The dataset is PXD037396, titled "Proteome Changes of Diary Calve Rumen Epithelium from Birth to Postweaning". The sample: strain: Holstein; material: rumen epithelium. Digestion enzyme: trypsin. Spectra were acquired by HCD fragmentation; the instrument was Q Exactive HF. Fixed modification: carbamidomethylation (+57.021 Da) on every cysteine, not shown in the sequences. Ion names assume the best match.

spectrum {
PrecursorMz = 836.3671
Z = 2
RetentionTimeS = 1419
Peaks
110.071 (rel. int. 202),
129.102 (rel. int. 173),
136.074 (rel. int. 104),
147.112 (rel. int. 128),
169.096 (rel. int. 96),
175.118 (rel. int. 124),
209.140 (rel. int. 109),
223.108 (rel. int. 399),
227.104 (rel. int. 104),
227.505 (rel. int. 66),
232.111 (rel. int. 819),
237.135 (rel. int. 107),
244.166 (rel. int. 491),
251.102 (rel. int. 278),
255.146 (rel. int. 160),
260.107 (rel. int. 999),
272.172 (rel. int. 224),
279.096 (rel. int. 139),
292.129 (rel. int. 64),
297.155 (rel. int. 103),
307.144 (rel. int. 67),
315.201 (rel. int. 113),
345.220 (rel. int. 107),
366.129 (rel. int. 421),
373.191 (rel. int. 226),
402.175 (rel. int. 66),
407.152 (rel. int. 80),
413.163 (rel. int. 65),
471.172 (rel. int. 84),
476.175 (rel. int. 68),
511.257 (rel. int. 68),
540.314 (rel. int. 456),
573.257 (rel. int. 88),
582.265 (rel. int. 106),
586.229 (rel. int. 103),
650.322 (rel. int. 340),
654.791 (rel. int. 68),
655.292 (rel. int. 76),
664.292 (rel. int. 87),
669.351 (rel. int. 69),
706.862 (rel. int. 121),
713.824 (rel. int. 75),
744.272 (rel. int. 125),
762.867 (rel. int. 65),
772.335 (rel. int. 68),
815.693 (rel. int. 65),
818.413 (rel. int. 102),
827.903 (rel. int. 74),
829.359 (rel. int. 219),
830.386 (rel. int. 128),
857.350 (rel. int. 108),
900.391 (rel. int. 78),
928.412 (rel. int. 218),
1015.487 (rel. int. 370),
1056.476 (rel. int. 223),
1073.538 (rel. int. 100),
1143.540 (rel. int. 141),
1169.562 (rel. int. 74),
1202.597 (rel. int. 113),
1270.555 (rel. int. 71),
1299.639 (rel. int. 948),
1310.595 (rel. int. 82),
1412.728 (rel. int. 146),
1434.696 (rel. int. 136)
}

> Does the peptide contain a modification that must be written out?
None to report.

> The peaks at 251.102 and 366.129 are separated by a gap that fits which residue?
Taking the difference yields 115.027, in agreement with aspartate (D), residue mass 115.027.

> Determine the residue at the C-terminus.
K = lysine.

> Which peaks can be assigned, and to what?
{"244.166": "y2", "540.314": "y6", "366.129": "b3", "223.108": "a2", "1015.487": "y10", "251.102": "b2", "129.102": "y1-H2O", "1143.540": "y11", "147.112": "y1", "744.272": "b6", "315.201": "y3", "136.074": "imm(Y)", "297.155": "internal PGAA", "407.152": "internal DYQ", "669.351": "y7"}

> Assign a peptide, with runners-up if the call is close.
{"SYDYQSVCEPGAAPK": "99%"}
Probable co-eluting peptide: CVLPEEDSGELAKPK (2+, m/z 836.41): b2 260.107, b3 373.191, y10 1073.538, y12 1299.639, y13 1412.728